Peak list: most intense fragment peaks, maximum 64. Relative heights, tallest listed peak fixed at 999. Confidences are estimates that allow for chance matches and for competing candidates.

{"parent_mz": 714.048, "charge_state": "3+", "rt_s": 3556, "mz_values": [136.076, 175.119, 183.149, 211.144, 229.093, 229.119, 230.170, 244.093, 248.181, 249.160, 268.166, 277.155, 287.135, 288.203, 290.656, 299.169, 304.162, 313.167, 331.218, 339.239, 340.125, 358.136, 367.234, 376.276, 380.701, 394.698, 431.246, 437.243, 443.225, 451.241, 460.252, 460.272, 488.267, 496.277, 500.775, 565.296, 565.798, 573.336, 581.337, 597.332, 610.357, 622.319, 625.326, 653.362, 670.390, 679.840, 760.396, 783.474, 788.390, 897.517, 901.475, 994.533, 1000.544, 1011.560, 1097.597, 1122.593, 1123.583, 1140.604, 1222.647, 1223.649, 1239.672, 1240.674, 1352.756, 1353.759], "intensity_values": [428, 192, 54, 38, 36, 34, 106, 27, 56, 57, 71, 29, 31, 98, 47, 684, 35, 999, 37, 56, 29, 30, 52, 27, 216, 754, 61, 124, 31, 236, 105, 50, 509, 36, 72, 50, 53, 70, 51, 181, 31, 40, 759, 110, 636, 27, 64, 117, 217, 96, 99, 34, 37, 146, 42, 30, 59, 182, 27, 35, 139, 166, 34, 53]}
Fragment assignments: 136.076: imm. Y, 175.119: y1, 183.149: internal-LP-CO, 211.144: internal-LP, 229.093: internal-NN, 229.119: internal-VE, 230.170: intact tag, 244.093: internal-EN, 249.160: internal-YI-CO, 268.166: internal-PLG, 277.155: internal-YI, 287.135: y2-NH3, 304.162: y2, 313.167: b4²⁺, 340.125: internal-ENN-H2O, 358.136: internal-ENN, 367.234: internal-PLGV, 394.698: b5²⁺, 431.246: b2, 443.225: y4-NH3, 451.241: b6²⁺, 460.252: y4, 460.272: a3, 488.267: b3, 496.277: internal-PLGVE, 500.775: b7²⁺, 565.296: b8²⁺, 565.798: b8²⁺ isotope, 573.336: y5, 597.332: a4, 622.319: b9²⁺, 625.326: b4, 653.362: y6-NH3, 670.390: y6, 760.396: a5, 783.474: y7, 788.390: b5, 897.517: y8, 901.475: b6, 994.533: y9-NH3, 1000.544: b7, 1011.560: y9, 1122.593: y10-H2O, 1123.583: y10-NH3, 1140.604: y10, 1222.647: y11-NH3, 1223.649: y11-NH3 isotope, 1239.672: y11, 1240.674: y11 isotope, 1352.756: y12, 1353.759: y12 isotope
Match: [TMT6plex]-SNGHYIVENNLPLGVER (very high)
PTMs: a TMT 6/10/11-plex tag on the N-terminus
Formula: C91[13C]4H151N26[15N]O29
Calculated mass: 2139.1276 Da
Matched intensity: 83%
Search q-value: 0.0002
Protein match: Protein yellow (yellow-c, Q9VJQ3)
Protein's organism: Drosophila melanogaster
Precursor neutral mass: 2139.122 Da

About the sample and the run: The origin of the sample is Drosophila melanogaster. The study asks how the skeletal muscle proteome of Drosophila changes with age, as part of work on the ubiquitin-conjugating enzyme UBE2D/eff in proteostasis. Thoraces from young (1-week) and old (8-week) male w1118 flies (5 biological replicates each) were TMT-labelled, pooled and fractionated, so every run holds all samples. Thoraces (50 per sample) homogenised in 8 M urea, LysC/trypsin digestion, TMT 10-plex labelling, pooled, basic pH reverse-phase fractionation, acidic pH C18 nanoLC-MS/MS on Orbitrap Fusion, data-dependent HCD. Recorded for this sample: run type: fraction series; strain: w1118; material: thorax (skeletal muscle), male; mixed conditions: age 1 week and 8 weeks; fraction: 13. Digestion protease: trypsin. Instrument = Orbitrap Fusion; fragmentation = HCD.